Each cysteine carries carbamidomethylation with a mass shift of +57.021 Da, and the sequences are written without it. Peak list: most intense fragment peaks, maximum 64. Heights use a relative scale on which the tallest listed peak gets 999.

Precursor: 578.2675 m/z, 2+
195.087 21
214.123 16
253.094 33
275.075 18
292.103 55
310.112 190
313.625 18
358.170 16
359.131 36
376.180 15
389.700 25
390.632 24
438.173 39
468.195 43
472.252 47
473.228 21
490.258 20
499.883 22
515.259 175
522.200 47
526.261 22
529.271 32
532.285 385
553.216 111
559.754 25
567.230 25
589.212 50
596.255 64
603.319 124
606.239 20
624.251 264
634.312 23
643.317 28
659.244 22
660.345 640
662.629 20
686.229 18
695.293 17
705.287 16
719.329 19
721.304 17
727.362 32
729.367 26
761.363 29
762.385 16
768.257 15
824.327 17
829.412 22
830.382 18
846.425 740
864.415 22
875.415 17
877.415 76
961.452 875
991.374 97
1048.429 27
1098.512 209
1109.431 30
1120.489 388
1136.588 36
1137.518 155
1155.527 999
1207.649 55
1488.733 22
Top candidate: GHDWGAPPYR
Reliability: almost certain, 99%
Modifications: none
Formula: C53H70N16O14
Theoretical neutral mass: 1154.5257 Da
Organism: Mus musculus
Precursor neutral mass: 1154.520 Da
Order taken from the database: P8-R10
Peak annotations:
- b2, 195.087
- int(HD), 253.094
- b3-H2O, 292.103
- b3, 310.112
- y4-NH3, 515.259
- y4, 532.285
- b5, 553.216
- a6, 596.255
- y5, 603.319
- b6-H2O, 606.239
- b6, 624.251
- y6-NH3, 643.317
- y6, 660.345
- b7, 721.304
- y7, 846.425
- y8, 961.452
- y9, 1098.512
- prec, 1155.527

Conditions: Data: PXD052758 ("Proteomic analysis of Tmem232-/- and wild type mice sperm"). Species sampled: Mus musculus. The sample: material: sperm from caudal epididymis; time: 8 weeks old; multiplexed genotypes: Tmem232 knockout and wild type. The enzyme used for digestion was trypsin. Which instrument? timsTOF Pro. The software merged each recognised isotope cluster into one peak at charge 1.